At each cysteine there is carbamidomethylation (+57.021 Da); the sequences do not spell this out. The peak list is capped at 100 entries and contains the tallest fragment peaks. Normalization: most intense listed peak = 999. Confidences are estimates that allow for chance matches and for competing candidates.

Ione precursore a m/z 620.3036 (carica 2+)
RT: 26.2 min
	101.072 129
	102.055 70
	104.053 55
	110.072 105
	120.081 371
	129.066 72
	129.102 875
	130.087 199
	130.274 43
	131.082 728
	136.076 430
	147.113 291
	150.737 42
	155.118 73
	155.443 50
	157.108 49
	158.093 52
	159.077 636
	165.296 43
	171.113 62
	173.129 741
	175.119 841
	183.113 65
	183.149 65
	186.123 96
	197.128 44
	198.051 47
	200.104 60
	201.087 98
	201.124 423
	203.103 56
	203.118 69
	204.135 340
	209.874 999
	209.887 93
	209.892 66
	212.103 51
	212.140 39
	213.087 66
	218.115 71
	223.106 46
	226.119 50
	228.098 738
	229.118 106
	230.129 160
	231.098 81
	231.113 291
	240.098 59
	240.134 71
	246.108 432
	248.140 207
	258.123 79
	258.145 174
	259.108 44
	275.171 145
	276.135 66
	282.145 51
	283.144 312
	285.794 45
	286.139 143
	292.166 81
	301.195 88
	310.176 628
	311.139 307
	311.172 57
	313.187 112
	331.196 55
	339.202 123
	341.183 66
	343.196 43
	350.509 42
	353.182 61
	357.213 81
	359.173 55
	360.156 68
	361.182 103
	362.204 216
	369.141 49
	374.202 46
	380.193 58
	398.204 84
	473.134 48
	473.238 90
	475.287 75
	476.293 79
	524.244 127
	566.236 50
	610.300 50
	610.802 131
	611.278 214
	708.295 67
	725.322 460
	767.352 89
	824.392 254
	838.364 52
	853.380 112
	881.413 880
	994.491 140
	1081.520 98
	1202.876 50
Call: SASLGVNSYADR [near certain, 99%]
Chemical formula: C51H82N16O20
Monoisotopic mass: 1238.5891 Da
Mass error: +2.8 ppm
Bond coverage: 9 of 11
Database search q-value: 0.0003
Observed mass: 1238.593 Da
Annotated peaks: {"y1": 175.119, "y3": 361.182, "y4": 524.244, "y5": 611.278, "y6": 725.322, "y7": 824.392, "y8": 881.413, "y9": 994.491, "y10": 1081.520, "b2": 159.077, "b3": 246.108, "y1-H2O": 157.108, "y1-NH3": 158.093, "y6-NH3": 708.295, "b3-H2O": 228.098, "b4-H2O": 341.183, "b5-H2O": 398.204, "a2": 131.082, "a3": 218.115, "internal SLG-H2O": 240.134, "internal SLG": 258.145, "internal SLGV": 357.213, "immonium Y": 136.076}

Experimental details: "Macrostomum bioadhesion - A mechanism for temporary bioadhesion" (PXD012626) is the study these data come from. Derived from Macrostomum lignano. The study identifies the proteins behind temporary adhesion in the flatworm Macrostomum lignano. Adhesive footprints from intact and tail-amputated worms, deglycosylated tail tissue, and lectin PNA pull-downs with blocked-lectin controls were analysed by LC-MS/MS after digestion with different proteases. Sample conditions: strain: DV1. Protease: trypsin. How were the spectra acquired? On Q Exactive, using HCD.